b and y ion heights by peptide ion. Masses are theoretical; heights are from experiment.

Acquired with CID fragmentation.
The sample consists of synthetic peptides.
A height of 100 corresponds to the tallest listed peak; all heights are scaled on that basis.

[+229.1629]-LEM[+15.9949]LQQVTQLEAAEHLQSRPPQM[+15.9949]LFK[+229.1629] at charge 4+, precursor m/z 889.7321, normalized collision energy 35
376.28 21 y1
472.30 7 b2
553.32 21 y7++
576.33 21 y12+++
619.33 14 b3
631.37 7 y8++
636.43 7 y3
643.02 21 y14+++
674.88 21 y9++
709.71 21 y16+++
732.42 14 b4
738.91 57 y10++
747.41 14 y17+++
783.46 7 y4
790.09 14 y18+++
795.46 50 y11++
823.78 7 y19+++
850.12 21 b20+++
856.80 29 y20+++
860.47 43 b5
863.98 100 y12++
911.52 14 y5
928.51 7 y13++
942.17 14 y22+++
964.02 21 y14++
984.01 29 b15++
999.54 29 y15++
1008.57 7 y6
1011.86 7 b24+++
1028.88 21 y24+++
1040.55 36 b16++
1064.06 43 y16++
1087.60 29 b7
1104.58 21 b17++
1105.63 21 y7
1120.61 14 y17++
1184.64 14 y18++
1188.65 7 b8
1226.15 21 b19++
1235.16 14 y19++

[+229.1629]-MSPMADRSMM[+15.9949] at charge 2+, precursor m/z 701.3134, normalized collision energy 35
361.21 29 b1
448.24 29 b2
509.75 14 b7++
540.23 57 y4
553.27 29 b8++
618.79 100 b9++
862.40 86 b6
954.38 29 y8
1041.42 29 y9

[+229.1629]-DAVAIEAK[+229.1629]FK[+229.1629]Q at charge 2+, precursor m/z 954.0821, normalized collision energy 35
345.20 16 b1
416.23 8 b2
504.33 4 y2
515.30 13 b3
540.35 5 y5++
586.34 16 b4
604.87 4 y6++
628.88 2 b8++
651.40 11 y3
661.42 5 y7++
696.93 5 y8++
699.42 11 b5
702.42 7 b9++
746.47 4 y9++
781.99 28 y10++
828.47 15 b6
881.05 100 b10++
899.50 13 b7
1008.66 7 y4
1079.70 16 y5
1208.74 17 y6
1256.76 9 b8
1321.82 9 y7
1392.86 13 y8
1403.83 6 b9
1491.93 3 y9
1562.97 7 y10

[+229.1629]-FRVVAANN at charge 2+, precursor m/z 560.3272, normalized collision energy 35
247.10 4 y2
318.14 1 y3
366.24 7 b4++
372.21 4 y7++
377.24 1 b1
389.18 1 y4
401.76 7 b5++
437.28 10 b6++
488.25 3 y5
494.30 100 b7++
533.34 7 b2
632.41 3 b3
731.48 7 b4
743.42 3 y7
802.51 5 b5
873.55 11 b6
987.59 5 b7

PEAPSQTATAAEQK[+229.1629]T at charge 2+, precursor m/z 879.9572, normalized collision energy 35
298.14 8 b3
477.32 20 y2
489.28 2 y7++
575.32 2 y9++
605.38 32 y3
610.28 12 b6
639.35 12 y10++
682.86 2 y11++
711.33 13 b7
731.39 100 y12++
734.42 47 y4
766.91 94 y13++
782.37 17 b8
805.46 83 y5
820.43 51 b14++
831.43 27 y14++
883.42 1 b9
954.45 11 b10
977.55 61 y7
1025.49 5 b11
1048.58 47 y8
1149.63 43 y9
1154.53 9 b12
1277.69 8 y10
1282.59 5 b13
1364.72 9 y11
1461.77 25 y12
1532.81 3 y13

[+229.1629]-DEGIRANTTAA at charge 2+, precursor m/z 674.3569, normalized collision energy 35
262.14 1 y3
345.20 54 b1
363.19 1 y4
400.73 20 b5++
409.23 1 y8++
436.25 5 b6++
474.24 32 b2
493.27 12 b7++
502.26 9 y10++
531.26 15 b3
543.79 17 b8++
548.27 3 y6
594.31 76 b9++
629.83 100 b10++
644.35 32 b4
704.37 8 y7
800.45 7 b5
817.45 4 y8
871.48 3 b6
874.47 45 y9
985.53 9 b7
1003.52 50 y10
1086.57 2 b8
1187.62 2 b9

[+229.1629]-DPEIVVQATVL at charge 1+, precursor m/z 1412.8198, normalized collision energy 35
571.29 26 b3
684.38 40 b4
783.45 68 b5
882.51 72 b6
1010.57 87 b7
1068.63 2 y10
1081.61 100 b8
1182.66 68 b9
1281.73 55 b10

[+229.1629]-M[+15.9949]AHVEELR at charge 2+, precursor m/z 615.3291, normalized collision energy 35
175.12 3 y1
288.20 100 y2
342.69 1 b4++
377.21 15 b1
417.25 27 y3
427.23 1 y7++
448.24 6 b2
471.73 26 b6++
528.27 16 b7++
546.29 5 y4
585.30 35 b3
645.36 5 y5
684.37 11 b4
782.42 11 y6
813.41 21 b5
853.45 16 y7
942.46 63 b6
1055.54 12 b7

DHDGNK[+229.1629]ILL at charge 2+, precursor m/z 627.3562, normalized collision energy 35
253.09 15 b2
368.12 7 b3
415.29 1 y5++
425.14 2 b4
448.72 30 b6++
505.27 82 b7++
539.18 14 b5
561.81 100 b8++
569.84 23 y8++
715.53 4 y4
829.57 3 y5
886.59 13 y6
896.44 3 b6
1001.62 17 y7
1009.53 1 b7

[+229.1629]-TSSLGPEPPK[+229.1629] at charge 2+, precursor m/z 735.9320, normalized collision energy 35
331.22 6 b1
376.28 47 y1
418.25 6 b2
473.33 15 y2
483.79 2 y7++
505.28 22 b3
570.38 100 y3
618.37 30 b4
675.39 38 b5
699.42 2 y4
772.44 3 b6
796.48 19 y5
853.50 32 y6
901.48 95 b7
966.58 8 y7
998.54 4 b8
1053.61 5 y8
1140.65 6 y9

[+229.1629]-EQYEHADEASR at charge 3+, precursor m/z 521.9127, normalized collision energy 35
175.12 5 y1
262.15 2 y2
333.19 8 y3
359.21 6 b1
393.18 23 y7++
457.70 6 y8++
458.72 100 b5++
462.23 22 y4
487.27 26 b2
494.24 33 b6++
539.23 1 y9++
551.75 24 b7++
577.26 35 y5
603.26 2 y10++
616.28 15 b8++
648.29 51 y6
650.33 23 b3
651.79 14 b9++
695.31 8 b10++
779.38 41 b4
785.35 13 y7
916.44 1 b5